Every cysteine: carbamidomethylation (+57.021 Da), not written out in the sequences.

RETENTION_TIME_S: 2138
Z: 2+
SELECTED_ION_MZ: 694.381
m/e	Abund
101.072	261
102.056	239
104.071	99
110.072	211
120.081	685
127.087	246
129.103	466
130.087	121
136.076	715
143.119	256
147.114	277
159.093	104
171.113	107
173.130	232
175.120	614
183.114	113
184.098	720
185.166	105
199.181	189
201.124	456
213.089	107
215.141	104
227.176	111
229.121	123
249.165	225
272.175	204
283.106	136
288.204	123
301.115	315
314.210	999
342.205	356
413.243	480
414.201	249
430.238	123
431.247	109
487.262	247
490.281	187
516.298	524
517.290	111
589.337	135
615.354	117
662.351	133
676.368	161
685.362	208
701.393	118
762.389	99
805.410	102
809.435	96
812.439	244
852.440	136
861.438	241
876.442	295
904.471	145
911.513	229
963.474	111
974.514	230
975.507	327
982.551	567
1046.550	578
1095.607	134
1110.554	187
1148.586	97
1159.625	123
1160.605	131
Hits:
  K[Succinyl]LAVNM[Oxidation]VPFPR [0.90]
PTMs: succinylation on K1 and oxidation on M6 | Intensity explained: 44% | Cleavages seen: 9 of 10 | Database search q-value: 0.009 | Observed mass: 1386.747 Da | Order taken from the database: P8-F9
Annotated peaks:
immonium F: 120.081
y1: 175.120
a1: 201.124
y2: 272.175
a2: 314.210
b2: 342.205
b3: 413.243
y4: 516.298
y5: 615.354
parent-H2O²⁺: 685.362
y6: 762.389
y7-CH4SO: 812.439
y7: 876.442
y8-CH4SO: 911.513
y8: 975.507
y9-CH4SO: 982.551
y9: 1046.550
y10: 1159.625

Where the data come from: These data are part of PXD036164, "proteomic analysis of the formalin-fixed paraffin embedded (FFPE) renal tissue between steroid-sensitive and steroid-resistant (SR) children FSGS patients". In terms of species, the sample is from Homo sapiens. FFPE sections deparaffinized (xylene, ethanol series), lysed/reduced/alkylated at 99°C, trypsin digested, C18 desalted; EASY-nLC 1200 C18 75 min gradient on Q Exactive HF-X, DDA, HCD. Sample conditions: material: kidney biopsy, formalin-fixed paraffin-embedded; clinical group: focal segmental glomerulosclerosis (children). Cleavage enzyme: trypsin. Frag. method: HCD.